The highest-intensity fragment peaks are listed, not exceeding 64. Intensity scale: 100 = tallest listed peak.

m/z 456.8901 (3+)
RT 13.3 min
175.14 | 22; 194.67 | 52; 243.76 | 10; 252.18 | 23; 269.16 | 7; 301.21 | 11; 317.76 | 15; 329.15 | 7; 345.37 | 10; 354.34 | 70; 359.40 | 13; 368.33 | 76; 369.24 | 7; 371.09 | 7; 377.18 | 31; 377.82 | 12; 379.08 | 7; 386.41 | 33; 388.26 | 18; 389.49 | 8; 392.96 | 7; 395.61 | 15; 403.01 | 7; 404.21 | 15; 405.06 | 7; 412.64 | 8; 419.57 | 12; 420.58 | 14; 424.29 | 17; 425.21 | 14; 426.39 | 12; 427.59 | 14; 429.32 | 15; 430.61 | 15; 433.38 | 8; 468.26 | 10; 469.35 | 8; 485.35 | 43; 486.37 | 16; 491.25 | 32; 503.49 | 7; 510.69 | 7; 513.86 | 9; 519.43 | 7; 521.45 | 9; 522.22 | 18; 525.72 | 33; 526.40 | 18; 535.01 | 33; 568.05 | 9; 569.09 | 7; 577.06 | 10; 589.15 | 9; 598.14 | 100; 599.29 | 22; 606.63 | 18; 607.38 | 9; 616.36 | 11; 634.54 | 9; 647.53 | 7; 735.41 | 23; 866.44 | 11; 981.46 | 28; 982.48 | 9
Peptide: GSRPAEHMN[+0.9840]GRR
Confidence in the match: near certain, 99%
PTMs: deamidation on N9 | Elemental formula: C53H89N23O18S | Precursor error: +0.6 ppm | Protein: Zinc transporter ZIP6 (Slc39a6, Q8C145) | Protein positions: 172-183 | Taxon: Mus musculus | Observed mass: 1367.648 Da
Fragment assignments:
175.14 | 22 y1; 194.67 | 52 y3(2+); 243.76 | 10 ?; 252.18 | 23 ?; 269.16 | 7 ?; 301.21 | 11 b3; 317.76 | 15 y5(2+); 329.15 | 7 ?; 345.37 | 10 ?; 354.34 | 70 ?; 359.40 | 13 b7-H2O(2+); 368.33 | 76 b7(2+); 369.24 | 7 ?; 371.09 | 7 ?; 377.18 | 31 ?; 377.82 | 12 ?; 379.08 | 7 ?; 386.41 | 33 y6(2+); 388.26 | 18 y3; 389.49 | 8 ?; 392.96 | 7 ?; 395.61 | 15 ?; 403.01 | 7 ?; 404.21 | 15 ?; 405.06 | 7 ?; 412.64 | 8 ?; 419.57 | 12 ?; 420.58 | 14 ?; 424.29 | 17 ?; 425.21 | 14 ?; 426.39 | 12 ?; 427.59 | 14 ?; 429.32 | 15 ?; 430.61 | 15 ?; 433.38 | 8 ?; 468.26 | 10 ?; 469.35 | 8 ?; 485.35 | 43 y4-H2O; 486.37 | 16 ?; 491.25 | 32 b9(2+); 503.49 | 7 y4; 510.69 | 7 b10-H2O(2+); 513.86 | 9 ?; 519.43 | 7 ?; 521.45 | 9 ?; 522.22 | 18 ?; 525.72 | 33 ?; 526.40 | 18 ?; 535.01 | 33 y9(2+); 568.05 | 9 ?; 569.09 | 7 ?; 577.06 | 10 ?; 589.15 | 9 ?; 598.14 | 100 b11(2+); 599.29 | 22 ?; 606.63 | 18 ?; 607.38 | 9 ?; 616.36 | 11 y5-H2O; 634.54 | 9 ?; 647.53 | 7 y11-H2O(2+); 735.41 | 23 b7; 866.44 | 11 b8; 981.46 | 28 b9; 982.48 | 9 b9 13C

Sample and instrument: Species listed for the study: Mus musculus and Rattus norvegicus. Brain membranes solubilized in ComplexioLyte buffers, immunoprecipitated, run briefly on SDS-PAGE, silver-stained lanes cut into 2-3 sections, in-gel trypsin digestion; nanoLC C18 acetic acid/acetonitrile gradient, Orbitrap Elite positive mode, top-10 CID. Sample conditions: method: Orbitrap Elite, nanoLC-MS/MS, CID top-10, positive; genotype: Noelin-1 knockout; treatment: affinity purification with anti-Noelin-1 antibody (commercial). Cleaved with trypsin. Fragmentation method: CID. Expect fragment mass errors of up to 0.5 m/z.